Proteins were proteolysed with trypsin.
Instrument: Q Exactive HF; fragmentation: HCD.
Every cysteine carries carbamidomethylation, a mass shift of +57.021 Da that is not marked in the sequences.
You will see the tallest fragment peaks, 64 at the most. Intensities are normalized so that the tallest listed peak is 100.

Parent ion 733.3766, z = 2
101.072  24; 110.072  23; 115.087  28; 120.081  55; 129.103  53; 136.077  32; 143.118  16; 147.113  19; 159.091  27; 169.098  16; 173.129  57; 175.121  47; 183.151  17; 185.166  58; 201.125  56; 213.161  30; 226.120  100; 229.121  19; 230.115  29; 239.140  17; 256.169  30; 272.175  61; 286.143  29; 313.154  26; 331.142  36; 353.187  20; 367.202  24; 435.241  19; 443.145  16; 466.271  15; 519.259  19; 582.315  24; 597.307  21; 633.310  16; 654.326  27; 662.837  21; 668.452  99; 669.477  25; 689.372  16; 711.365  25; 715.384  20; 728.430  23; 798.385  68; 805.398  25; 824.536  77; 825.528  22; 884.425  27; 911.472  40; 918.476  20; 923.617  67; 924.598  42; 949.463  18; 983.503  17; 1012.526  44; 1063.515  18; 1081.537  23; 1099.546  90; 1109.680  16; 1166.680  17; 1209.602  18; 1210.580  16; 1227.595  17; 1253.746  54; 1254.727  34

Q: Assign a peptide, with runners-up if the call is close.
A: [+27.9949]-IPQSTLSEFYPR, 85%

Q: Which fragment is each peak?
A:
1099.546: y9
798.385: y6
272.175: y2
120.081: immonium F
175.121: y1
1012.526: y8
911.472: y7
136.077: immonium Y
654.326: y11-NH3²⁺
313.154: internal-PQS
711.365: y5
367.202: b3
101.072: immonium Q
582.315: y4
1081.537: y9-H2O
662.837: y11²⁺
435.241: y3
1209.602: y10-H2O
239.140: b2
1227.595: y10
1210.580: y10-NH3

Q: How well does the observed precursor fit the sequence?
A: The mass error is +9.4 ppm, as the calculated m/z is 733.3697.

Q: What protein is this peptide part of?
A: V-type proton ATPase subunit B, brain isoform (ATP6V1B2, P21281), residues 495 to 506.

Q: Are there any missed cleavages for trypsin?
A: None.